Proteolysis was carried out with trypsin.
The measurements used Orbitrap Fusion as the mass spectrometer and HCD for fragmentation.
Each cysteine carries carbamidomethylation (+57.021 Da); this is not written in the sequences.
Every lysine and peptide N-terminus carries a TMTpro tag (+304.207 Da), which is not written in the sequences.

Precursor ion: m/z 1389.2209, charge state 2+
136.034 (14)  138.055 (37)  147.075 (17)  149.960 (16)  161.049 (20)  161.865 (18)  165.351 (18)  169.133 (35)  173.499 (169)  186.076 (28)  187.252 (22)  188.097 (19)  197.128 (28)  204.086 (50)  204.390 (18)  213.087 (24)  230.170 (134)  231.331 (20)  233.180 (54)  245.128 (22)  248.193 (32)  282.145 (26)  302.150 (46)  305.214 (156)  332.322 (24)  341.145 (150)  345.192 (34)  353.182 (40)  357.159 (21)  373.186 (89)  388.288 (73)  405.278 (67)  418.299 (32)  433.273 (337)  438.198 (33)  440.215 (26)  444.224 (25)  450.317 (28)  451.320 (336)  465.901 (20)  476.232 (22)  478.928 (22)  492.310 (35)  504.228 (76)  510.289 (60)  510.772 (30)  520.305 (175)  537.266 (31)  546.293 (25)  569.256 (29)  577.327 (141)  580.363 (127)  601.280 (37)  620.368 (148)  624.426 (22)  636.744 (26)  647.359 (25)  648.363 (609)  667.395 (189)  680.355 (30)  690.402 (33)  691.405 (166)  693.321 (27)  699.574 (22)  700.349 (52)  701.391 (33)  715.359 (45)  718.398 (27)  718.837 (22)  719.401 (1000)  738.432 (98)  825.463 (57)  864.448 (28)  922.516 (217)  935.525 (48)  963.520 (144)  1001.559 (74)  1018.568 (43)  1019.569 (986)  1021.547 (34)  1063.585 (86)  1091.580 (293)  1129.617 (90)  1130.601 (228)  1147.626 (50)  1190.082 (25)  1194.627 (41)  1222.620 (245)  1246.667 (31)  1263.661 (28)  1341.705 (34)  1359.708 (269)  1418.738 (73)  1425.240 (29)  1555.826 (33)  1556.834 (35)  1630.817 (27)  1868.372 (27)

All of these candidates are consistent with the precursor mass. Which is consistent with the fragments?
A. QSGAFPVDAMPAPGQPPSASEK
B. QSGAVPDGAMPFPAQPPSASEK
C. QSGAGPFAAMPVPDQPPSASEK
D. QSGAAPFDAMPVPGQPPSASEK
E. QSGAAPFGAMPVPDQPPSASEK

Candidate E. A count of matched b and y ions gives 13 for A, 13 for B, 18 for C, 15 for D and 20 for E.

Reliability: 99%
Matched peaks:
b5 719.401
y7 1019.569
b4 648.363
b1 433.273
y1 451.320
b9 1091.580
y10 1359.708
b10 1222.620
y8-NH3 1130.601
y6 922.516
y3 667.395
b2 520.305
a5 691.405
intact tag 305.214
int. PDQ 341.145
a4 620.368
b7 963.520
b3 577.327
y2 580.363
y4 738.432
y8-H2O 1129.617
int. APFG 373.186
a9 1063.585
int. PFGAM 504.228
y7-H2O 1001.559
b12 1418.738
a1 405.278
y5 825.463
y8 1147.626
a7 935.525
int. PFG 302.150
a10 1194.627
int. PPSA 353.182
int. PFGAMP 601.280
int. PV-CO 169.133
a2 492.310
y12 isotope 1556.834
y10-H2O 1341.705
int. PDQP 438.198
b5-H2O 701.391
y12 1555.826
int. PVPDQ 537.266
int. PPSASE 569.256
int. PV 197.128
b14 1630.817
int. VPDQ 440.215
int. PPS 282.145
int. PD 213.087
int. PF 245.128
int. GAMP 357.159